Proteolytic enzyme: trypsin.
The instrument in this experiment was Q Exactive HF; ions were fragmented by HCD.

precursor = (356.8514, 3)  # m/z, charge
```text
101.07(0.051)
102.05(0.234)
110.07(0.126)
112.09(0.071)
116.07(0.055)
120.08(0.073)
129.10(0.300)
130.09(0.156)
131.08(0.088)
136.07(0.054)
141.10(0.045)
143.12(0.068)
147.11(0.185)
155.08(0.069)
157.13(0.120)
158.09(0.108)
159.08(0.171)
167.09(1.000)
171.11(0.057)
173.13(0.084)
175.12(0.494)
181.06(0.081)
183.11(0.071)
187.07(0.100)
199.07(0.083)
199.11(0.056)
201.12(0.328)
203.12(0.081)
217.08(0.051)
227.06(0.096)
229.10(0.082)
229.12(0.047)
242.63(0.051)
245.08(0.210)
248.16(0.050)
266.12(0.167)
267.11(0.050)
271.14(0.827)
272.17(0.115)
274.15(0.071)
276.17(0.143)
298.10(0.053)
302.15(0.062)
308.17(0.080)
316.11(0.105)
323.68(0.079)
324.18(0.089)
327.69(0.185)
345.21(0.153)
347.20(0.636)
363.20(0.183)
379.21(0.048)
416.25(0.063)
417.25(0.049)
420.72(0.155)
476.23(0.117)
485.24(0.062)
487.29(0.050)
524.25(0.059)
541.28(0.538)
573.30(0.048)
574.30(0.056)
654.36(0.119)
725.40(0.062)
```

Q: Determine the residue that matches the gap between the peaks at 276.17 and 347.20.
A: For a gap of 71.03, the match is alanine (A), with residue mass 71.04.

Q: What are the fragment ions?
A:
175.12: y1
276.17: y2
347.20: y3
541.28: y4
271.14: y4++
654.36: y5
327.69: y5++
725.40: y6
363.20: y6++
420.72: y7++
485.24: y8++
229.12: b2
158.09: y1-NH3
524.25: y4-NH3
476.23: y8-H2O++
201.12: a2
159.08: internal DA-CO
187.07: internal DA
217.08: internal ED-CO
227.06: internal ED-H2O
245.08: internal ED
266.12: internal H[+57.0215]A
298.10: internal EDA-H2O
308.17: internal LH[+57.0215]
316.11: internal EDA
379.21: internal ALH[+57.0215]
102.05: imm(E)
110.07: imm(H)
112.09: imm(R-NH3)

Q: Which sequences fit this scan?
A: VEDALH[+57.0215]ATR
Confidence in the match: 0.90

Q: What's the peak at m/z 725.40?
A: m/z 725.40 = y6; the last 6 residues (ALHATR), charge 1+.